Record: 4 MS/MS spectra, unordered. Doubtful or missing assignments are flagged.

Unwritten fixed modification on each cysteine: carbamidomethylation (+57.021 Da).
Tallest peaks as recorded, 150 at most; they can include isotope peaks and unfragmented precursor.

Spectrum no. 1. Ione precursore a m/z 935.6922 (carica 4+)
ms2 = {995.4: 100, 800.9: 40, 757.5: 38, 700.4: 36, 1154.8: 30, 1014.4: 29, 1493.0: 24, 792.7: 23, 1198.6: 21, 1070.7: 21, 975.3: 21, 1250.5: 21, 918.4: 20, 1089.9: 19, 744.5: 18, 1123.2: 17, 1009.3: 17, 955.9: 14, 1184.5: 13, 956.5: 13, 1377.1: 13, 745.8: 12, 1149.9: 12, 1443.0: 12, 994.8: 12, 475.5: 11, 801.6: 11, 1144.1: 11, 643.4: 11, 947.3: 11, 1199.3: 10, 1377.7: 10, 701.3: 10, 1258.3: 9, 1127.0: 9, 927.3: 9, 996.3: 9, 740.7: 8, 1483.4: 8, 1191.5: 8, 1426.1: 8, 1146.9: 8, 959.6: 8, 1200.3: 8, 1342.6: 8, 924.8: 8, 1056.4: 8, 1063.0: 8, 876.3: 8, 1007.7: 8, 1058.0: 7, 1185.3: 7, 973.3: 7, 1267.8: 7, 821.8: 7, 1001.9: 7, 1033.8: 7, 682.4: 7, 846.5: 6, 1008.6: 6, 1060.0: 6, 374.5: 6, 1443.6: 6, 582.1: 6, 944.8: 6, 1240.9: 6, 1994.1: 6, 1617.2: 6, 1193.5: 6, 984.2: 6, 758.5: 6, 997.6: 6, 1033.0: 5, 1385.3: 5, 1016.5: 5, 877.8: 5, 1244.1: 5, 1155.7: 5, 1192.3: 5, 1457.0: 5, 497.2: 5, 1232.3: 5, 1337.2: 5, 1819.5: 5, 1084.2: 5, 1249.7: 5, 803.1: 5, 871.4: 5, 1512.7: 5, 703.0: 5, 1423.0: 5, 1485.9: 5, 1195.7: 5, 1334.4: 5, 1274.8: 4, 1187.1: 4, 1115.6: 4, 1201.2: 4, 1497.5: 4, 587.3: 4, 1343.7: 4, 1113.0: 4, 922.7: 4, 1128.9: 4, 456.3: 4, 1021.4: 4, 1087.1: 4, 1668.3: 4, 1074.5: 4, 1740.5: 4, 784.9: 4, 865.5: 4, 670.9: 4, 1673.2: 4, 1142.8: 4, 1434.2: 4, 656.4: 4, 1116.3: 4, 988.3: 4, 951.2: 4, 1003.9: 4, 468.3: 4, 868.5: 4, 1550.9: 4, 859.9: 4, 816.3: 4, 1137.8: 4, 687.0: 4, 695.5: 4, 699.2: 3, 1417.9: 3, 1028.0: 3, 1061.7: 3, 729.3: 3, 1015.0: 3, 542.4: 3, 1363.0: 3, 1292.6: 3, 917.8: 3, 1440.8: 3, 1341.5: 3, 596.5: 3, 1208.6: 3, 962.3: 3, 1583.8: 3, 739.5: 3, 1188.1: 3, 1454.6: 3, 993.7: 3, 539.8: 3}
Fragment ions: 475.5 = y4, 497.2 = b6-H3PO4, 643.4 = y6, 682.4 = y7-H2O, 695.5 = b15-H3PO4++, 700.4 = y7, 701.3 = y7 isotope, 739.5 = y8-H2O, 744.5 = b15++, 757.5 = y8, 758.5 = y8 isotope, 947.3 = b11-NH3, 1009.3 = b21-H3PO4++, 1070.7 = y22++, 1127.0 = y23++, 1337.2 = b28-H3PO4++, 1377.1 = b28-H2O++, 1443.0 = b29++, 1483.4 = b30-H2O++
Call: QGGS[Phospho]GKPGGASM[Oxidation]DNFLPDDSTLGLVGESLVGGPATLNK
Estimated probability: 60%
Alternative assignments: QGGSGKPGGAS[Phospho]M[Oxidation]DNFLPDDSTLGLVGESLVGGPATLNK (confidence 30%)
The fragments leave the site open.
Precursor neutral mass: 3738.740 Da

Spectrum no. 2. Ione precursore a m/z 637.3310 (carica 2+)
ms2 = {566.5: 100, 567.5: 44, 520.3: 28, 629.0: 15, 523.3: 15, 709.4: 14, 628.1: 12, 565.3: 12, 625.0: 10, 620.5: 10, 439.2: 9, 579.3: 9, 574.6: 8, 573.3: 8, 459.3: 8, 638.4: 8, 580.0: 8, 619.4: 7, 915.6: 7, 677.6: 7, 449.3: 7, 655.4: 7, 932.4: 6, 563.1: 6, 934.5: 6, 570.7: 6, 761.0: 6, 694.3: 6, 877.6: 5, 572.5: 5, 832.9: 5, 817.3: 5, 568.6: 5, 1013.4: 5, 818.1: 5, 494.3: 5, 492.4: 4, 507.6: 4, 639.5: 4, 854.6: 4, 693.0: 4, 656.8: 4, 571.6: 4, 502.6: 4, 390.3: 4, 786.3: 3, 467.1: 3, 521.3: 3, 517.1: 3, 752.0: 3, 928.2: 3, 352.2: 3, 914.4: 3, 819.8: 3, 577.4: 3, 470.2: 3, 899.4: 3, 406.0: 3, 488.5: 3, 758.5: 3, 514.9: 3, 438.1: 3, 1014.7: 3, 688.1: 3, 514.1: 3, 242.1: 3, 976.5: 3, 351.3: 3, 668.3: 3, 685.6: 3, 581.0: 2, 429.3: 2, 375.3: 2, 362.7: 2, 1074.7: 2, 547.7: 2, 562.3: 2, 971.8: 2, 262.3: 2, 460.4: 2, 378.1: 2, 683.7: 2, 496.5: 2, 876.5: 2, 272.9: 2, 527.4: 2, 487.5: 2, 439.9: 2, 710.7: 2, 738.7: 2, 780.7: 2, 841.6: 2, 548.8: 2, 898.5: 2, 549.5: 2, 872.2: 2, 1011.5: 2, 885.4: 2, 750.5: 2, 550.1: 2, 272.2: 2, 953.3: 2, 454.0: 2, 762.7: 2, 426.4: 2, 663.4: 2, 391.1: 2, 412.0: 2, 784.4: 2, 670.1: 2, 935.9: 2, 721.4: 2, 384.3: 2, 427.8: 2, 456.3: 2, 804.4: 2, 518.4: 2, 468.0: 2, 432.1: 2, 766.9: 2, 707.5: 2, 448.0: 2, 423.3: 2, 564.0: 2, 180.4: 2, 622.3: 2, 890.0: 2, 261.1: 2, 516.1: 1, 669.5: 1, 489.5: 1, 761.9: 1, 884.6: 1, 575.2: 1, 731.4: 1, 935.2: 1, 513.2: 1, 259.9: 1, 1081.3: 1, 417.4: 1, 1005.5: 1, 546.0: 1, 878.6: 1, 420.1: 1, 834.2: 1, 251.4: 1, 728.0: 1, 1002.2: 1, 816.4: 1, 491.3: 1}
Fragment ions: 242.1 = b3-H3PO4, 439.2 = y9++, 467.1 = b6-H3PO4, 470.2 = y4, 565.3 = b6, 628.1 = precursor-H2O++, 709.4 = y7, 786.3 = b9-H2O, 877.6 = y9, 878.6 = y9 isotope, 934.5 = y10
Call: T[Phospho]SAGPAAAPPIIK
Estimated probability: 65%
Alternative assignments: TS[Phospho]AGPAAAPPIIK (confidence 35%)
The fragments leave the site open.
Precursor neutral mass: 1272.647 Da

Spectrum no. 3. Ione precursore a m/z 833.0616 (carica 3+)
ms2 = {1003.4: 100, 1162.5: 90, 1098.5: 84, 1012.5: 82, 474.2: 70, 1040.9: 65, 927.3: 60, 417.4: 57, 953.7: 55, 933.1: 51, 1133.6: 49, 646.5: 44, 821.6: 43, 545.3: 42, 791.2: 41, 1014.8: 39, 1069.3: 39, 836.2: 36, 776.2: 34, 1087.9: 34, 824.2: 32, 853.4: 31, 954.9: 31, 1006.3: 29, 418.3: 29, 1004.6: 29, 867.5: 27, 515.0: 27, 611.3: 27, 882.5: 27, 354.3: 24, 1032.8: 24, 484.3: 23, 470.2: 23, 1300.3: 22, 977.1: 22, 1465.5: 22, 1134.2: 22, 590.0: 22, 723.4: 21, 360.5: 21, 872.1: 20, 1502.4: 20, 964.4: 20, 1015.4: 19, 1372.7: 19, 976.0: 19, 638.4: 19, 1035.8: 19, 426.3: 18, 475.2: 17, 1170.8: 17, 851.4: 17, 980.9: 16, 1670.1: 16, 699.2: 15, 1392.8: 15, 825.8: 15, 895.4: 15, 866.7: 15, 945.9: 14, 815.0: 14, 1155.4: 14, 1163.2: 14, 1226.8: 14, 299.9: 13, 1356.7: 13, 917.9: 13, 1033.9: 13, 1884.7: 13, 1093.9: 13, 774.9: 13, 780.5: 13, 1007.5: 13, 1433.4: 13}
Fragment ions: 360.5 = y4, 417.4 = y5, 470.2 = b5, 474.2 = y6, 475.2 = y6 isotope, 545.3 = y7, 611.3 = b8-H3PO4 or b14++, 638.4 = b7, 646.5 = y8, 780.5 = b9, 815.0 = y18-H2O++, 824.2 = y18++, 851.4 = b10, 895.4 = y20++, 977.1 = b21++, 1012.5 = b22++, 1014.8 = y23++, 1040.9 = b23++, 1069.3 = b24++, 1098.5 = b25++, 1133.6 = b26++
Call: SSS[Phospho]GAPAAAAGPDTVLSALFTAGGGAGR
Estimated probability: 30%
Alternative assignments: S[Phospho]SSGAPAAAAGPDTVLSALFTAGGGAGR (confidence 30%); SS[Phospho]SGAPAAAAGPDTVLSALFTAGGGAGR (confidence 30%)
The fragments leave the site open.
Precursor neutral mass: 2496.163 Da

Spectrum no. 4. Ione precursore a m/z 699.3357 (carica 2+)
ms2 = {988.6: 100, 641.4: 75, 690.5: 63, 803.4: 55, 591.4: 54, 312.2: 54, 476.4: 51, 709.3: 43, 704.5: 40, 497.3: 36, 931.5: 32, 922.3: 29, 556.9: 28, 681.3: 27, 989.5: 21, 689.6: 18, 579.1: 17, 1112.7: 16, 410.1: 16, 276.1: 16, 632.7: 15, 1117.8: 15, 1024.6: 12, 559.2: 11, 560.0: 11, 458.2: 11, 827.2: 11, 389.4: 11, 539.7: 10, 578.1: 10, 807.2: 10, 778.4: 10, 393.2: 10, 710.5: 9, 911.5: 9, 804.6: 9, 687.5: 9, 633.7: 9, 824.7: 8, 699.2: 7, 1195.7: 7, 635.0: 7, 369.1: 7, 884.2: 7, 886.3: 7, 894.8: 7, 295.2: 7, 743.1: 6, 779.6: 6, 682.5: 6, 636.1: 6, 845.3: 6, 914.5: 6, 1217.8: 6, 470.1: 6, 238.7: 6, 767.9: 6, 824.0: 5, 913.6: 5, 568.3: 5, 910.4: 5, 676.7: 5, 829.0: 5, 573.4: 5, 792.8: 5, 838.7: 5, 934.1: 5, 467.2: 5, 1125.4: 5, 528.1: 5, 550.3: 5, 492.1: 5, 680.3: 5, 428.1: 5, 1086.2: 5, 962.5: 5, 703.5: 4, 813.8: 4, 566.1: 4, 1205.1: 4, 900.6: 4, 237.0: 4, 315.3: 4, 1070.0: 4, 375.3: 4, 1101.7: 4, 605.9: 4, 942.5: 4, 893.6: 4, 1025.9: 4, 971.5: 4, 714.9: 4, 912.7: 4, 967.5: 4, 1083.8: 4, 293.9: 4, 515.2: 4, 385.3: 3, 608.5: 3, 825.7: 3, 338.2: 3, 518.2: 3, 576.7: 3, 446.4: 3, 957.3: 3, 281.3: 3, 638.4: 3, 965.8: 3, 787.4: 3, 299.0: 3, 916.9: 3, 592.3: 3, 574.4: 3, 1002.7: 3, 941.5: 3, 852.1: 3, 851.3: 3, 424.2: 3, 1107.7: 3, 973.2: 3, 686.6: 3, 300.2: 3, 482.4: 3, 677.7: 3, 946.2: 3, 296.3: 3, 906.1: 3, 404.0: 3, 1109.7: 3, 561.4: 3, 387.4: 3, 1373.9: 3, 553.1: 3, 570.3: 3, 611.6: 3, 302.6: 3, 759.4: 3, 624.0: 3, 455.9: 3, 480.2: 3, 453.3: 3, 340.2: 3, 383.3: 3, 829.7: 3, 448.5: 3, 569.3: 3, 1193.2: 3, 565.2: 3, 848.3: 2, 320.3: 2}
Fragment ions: 276.1 = y2, 312.2 = b3-H3PO4, 369.1 = b4-H3PO4, 389.4 = y3, 410.1 = b3, 458.2 = y4-H2O, 467.2 = b4, 476.4 = y4, 497.3 = b5-H3PO4, 559.2 = y10++, 578.1 = b5-NH3, 591.4 = y5, 592.3 = y5 isotope, 687.5 = y6-NH3, 690.5 = precursor-H2O++, 704.5 = y6, 709.3 = b7-H3PO4, 803.4 = y7, 804.6 = y7 isotope, 807.2 = b7, 911.5 = b9-H3PO4, 922.3 = b8, 931.5 = y8, 988.6 = y9, 989.5 = y9 isotope, 1024.6 = b10-H3PO4, 1117.8 = y10
Call: S[Phospho]LEGQVLDSLTR
Estimated probability: 99%
Alternative assignments: none
Bonds covered: 9 of 11
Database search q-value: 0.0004
Precursor neutral mass: 1396.657 Da
Stretches of unproven order: S1-L2, T11-R12

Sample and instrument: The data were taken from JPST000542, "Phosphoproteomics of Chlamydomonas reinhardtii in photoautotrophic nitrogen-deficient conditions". The study asks which phosphorylation events depend on the kinase TAR1 in Chlamydomonas reinhardtii under photoautotrophic nitrogen-deficient conditions with air containing 5% CO2. Wild type, the tar1-1 mutant and a third line (C1, probably a complemented line) were sampled at 0, 0.5 and 6 h, with four replicates each, for phosphoproteomics. The protease here was trypsin. Source instrument: LTQ Orbitrap. Fragment m/z values are accurate only to about 0.5.